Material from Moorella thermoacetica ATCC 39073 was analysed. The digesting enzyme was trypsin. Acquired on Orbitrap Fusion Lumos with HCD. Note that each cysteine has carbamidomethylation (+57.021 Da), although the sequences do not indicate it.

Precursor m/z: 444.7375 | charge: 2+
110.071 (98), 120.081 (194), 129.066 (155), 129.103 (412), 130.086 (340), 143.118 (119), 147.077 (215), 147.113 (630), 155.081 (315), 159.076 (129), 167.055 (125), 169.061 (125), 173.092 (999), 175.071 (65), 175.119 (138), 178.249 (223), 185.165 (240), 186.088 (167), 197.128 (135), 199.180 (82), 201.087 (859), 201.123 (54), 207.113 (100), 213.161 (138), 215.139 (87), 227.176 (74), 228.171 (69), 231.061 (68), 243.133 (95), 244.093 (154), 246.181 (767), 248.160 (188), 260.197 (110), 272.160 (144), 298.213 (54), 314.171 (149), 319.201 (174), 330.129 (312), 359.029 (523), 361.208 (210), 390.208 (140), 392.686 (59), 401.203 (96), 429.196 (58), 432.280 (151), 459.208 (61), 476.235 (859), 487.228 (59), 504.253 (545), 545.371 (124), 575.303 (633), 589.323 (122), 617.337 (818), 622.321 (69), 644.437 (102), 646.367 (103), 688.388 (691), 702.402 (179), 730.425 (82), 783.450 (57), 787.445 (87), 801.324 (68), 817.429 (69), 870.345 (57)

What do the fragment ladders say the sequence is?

The precursor ion at m/z 444.7375 carries charge 2+, so its neutral mass is 887.460 Da.

y-ion ladder, read starting at the C-terminus, from H2O plus a proton (19.018):
y1 147.113: +128.095 = K
y2 246.181: +99.068 = V
y3 361.208: +115.027 = D
y4 476.235: +115.027 = maybe D
y5 575.303: +99.068 = V
y6 688.388: +113.085 = L/I
y7 817.429: +129.041 = E
From the end of the y ladder to the whole peptide (MH+): 71.04 = A

b series read N-terminus first; origin at a proton (1.007):
b2 201.087: +200.080 = a gap that could be A + E
b3 314.171: +113.084 = L/I

Partial sequence: AELV(115.027 Da)DVK. Read L as L or I.

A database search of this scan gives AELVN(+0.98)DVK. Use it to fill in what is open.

115.027 Da is N(+0.98), whose residues add up to 115.027.
Whole peptide: calculated 887.460 Da, measured 887.460.

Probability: 99%
Peak annotations: 147.113 -> y1 | 246.181 -> y2 | 361.208 -> y3 | 476.235 -> y4 | 575.303 -> y5 | 688.388 -> y6 | 817.429 -> y7 | 201.087 -> b2 | 314.171 -> b3 | 129.103 -> y1-H2O | 130.086 -> y1-NH3 | 228.171 -> y2-H2O | 459.208 -> y4-NH3 | 173.092 -> a2 | 185.165 -> int(LV-CO) | 213.161 -> int(LV) | 215.139 -> int(EL-CO) | 231.061 -> int(N(+0.98)D) | 243.133 -> int(EL) | 330.129 -> int(VN(+0.98)D) | 429.196 -> int(VN(+0.98)DV)